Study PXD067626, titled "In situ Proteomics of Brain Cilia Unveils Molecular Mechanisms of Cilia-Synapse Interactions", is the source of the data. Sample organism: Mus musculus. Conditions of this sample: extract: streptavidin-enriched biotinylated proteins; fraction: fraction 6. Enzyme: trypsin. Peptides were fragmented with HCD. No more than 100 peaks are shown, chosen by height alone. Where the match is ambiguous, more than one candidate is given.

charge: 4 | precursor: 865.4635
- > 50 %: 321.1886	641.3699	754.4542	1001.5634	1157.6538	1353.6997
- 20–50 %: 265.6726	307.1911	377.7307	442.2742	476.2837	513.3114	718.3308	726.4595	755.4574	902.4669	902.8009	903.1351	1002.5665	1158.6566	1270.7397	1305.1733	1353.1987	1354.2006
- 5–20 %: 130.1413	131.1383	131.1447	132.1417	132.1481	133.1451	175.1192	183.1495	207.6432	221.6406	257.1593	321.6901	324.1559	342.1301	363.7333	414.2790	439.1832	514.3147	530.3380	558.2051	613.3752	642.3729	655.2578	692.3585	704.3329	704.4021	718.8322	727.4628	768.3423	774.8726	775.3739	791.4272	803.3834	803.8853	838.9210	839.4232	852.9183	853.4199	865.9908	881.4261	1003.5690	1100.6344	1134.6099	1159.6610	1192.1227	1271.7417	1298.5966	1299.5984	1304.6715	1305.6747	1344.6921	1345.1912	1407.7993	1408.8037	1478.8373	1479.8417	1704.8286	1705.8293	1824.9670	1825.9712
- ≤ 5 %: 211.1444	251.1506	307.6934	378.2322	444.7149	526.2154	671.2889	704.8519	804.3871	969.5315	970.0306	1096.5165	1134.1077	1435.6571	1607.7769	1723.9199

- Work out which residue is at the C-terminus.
  R = arginine.

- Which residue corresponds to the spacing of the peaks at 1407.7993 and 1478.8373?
  The match is alanine (A): gap 71.0380, residue mass 71.0371.

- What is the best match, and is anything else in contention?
  (+304.21)-HAQIPPEDSEIITNMAHLGVPIVTDSTLR (very high)

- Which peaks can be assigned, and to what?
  {"175.12": "y1 +R", "476.28": "y4 +STL", "692.36": "y6 +TD", "791.43": "y7 +V", "1001.56": "y9 +PI", "1100.63": "y10 +V", "1157.65": "y11 +G", "1270.74": "y12 +L", "1407.80": "y13 +H", "704.40": "y13++", "1478.84": "y14 +A", "1723.92": "y16 +NM", "1824.97": "y17 +T", "969.53": "y18++ +I", "1134.11": "y21++ +SEI", "1304.67": "y24++ +PED", "1353.20": "y25++ +P", "902.47": "y25+++", "442.27": "b1 +(+304.21)-H", "221.64": "b1++", "513.31": "b2 +A", "257.16": "b2++", "641.37": "b3 +Q", "321.19": "b3++", "754.45": "b4 +I", "377.73": "b4++", "704.85": "b10++", "1344.69": "y25-NH3++", "414.28": "a1", "613.38": "a3", "726.46": "a4", "183.15": "int. IP-CO", "211.14": "int. IP", "251.15": "int. HL", "324.16": "int. PPE", "342.13": "int. PED", "439.18": "int. PPED", "526.22": "int. PPEDS", "558.21": "int. PEDSE", "655.26": "int. PPEDSE", "671.29": "int. PEDSEI", "130.14": "reporter ion", "131.14": "reporter ion", "131.14": "reporter ion", "132.14": "reporter ion", "132.15": "reporter ion", "133.15": "reporter ion", "321.69": "b3++ M+1", "378.23": "b4++ M+1", "514.31": "b2 M+1", "642.37": "b3 M+1", "727.46": "a4 M+1", "755.46": "b4 M+1", "902.80": "y25+++ M+1", "903.14": "y25+++ M+2", "970.03": "y18++ M+1", "1002.57": "y9 M+1", "1003.57": "y9 M+2", "1134.61": "y21++ M+1", "1158.66": "y11 M+1", "1159.66": "y11 M+2", "1271.74": "y12 M+1", "1305.17": "y24++ M+1", "1305.67": "y24++ M+2", "1345.19": "y25-NH3++ M+1", "1353.70": "y25++ M+1", "1354.20": "y25++ M+2", "1408.80": "y13 M+1", "1479.84": "y14 M+1", "1825.97": "y17 M+1"}

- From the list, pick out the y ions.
  y1, y4, y6, y7, y9, y10, y11, y12, y13, y14, y16, y17, y18, y21, y24 and y25.